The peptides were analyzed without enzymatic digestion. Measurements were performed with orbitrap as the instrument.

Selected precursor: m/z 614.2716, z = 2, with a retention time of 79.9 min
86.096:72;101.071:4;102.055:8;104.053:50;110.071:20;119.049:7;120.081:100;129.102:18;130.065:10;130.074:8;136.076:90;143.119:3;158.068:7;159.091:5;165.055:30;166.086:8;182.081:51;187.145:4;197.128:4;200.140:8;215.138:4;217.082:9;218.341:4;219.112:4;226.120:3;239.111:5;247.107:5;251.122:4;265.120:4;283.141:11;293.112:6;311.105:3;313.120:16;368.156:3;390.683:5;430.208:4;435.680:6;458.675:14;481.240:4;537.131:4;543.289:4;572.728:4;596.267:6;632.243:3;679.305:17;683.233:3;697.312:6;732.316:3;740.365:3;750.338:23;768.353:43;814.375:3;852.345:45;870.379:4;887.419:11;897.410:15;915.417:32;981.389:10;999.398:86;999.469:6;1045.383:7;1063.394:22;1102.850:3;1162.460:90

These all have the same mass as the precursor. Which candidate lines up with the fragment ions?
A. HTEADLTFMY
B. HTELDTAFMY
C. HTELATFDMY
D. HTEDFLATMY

B (HTELDTAFMY). The b and y ions that match come to 6 for A, 9 for B, 6 for C and 6 for D.

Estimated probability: 99%
Labelled peaks: 120.081 immonium F; 136.076 immonium Y; 86.096 immonium L/I; 182.081 y1; 104.053 immonium M; 768.353 b7; 915.417 b8; 750.338 b7-18; 110.071 immonium H; 679.305 b6-18; 313.120 y2; 897.410 b8-18; 217.082 int(DT); 102.055 immonium E; 596.267 b5; 697.312 b6; 239.111 b2; 481.240 b4; 219.112 int(AF); 368.156 b3